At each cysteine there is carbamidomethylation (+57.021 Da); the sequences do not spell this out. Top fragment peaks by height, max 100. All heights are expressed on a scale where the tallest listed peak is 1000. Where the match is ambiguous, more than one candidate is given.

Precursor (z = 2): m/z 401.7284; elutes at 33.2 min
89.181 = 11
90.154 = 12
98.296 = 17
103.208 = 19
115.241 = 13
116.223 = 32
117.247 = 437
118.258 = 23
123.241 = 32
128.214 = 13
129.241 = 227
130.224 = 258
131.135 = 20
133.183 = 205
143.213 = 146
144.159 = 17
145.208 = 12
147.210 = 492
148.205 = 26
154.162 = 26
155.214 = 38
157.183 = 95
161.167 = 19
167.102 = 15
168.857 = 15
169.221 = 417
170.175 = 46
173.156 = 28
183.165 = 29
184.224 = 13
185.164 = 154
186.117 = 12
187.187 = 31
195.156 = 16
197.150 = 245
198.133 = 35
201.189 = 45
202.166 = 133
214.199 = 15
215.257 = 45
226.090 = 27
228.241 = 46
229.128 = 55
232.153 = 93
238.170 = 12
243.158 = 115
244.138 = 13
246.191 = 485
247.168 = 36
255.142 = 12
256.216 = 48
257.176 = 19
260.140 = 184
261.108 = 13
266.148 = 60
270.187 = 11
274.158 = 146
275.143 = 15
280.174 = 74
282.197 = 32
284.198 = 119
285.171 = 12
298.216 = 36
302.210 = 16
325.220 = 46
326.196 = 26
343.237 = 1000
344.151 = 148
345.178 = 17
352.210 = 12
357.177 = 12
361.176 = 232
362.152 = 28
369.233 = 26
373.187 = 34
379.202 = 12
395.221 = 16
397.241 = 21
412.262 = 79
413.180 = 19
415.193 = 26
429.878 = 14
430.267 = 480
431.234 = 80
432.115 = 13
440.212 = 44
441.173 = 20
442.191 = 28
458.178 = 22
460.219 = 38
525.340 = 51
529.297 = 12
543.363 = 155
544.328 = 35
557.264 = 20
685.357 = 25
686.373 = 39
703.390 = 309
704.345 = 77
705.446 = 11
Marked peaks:
| m/z | ion |
|---|---|
| 246.191 | y2 |
| 325.220 | y3-H2O |
| 326.196 | y3-NH3 |
| 343.237 | y3 |
| 352.210 | y6^2 |
| 373.187 | b3 |
| 397.241 | internal LSPV |
| 412.262 | y4-H2O |
| 430.267 | y4 |
| 460.219 | b4 |
| 525.340 | y5-H2O |
| 543.363 | y5 |
| 557.264 | b5 |
| 685.357 | y6-H2O |
| 686.373 | y6-NH3 |
| 703.390 | y6 |
Candidate sequences: {"VCLSPVK": "very strong, 99%"}
Modified residues: only the fixed ones | Elemental formula: C35H63N9O10S | Precursor error: +0.5 ppm | Matched intensity: 34% | Cleavages seen: 5 of 6 | Precursor neutral mass: 801.442 Da | Order taken from the database: V6-K7

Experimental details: Proteolytic enzyme: trypsin. The method of fragmentation was HCD.